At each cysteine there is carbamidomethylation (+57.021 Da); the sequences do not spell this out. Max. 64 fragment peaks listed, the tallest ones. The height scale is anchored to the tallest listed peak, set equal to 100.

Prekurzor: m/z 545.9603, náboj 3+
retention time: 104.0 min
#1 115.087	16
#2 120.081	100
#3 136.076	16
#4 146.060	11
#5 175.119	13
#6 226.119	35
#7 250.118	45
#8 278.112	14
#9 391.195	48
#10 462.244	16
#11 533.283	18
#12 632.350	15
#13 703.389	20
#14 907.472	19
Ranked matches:
1. NYLIPQGFAVAWTR | very high
Monoisotopic mass: 1634.8569 Da; Intensity explained: 93%; Observed mass: 1634.859 Da
Fragment ions: 120.08 immonium F | 391.20 b3 | 250.12 a2 | 226.12 int. PQ | 703.39 y6 | 907.47 y8 | 533.28 y4 | 136.08 immonium Y | 462.24 y3 | 632.35 y5 | 278.11 b2 | 175.12 y1

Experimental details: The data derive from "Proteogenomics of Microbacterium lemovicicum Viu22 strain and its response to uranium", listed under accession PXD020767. Biological source: Microbacterium sp. LEw-1055. Recorded for this sample: strain: Viu22. The protease used was trypsin. What were the spectra measured on? Q Exactive HF.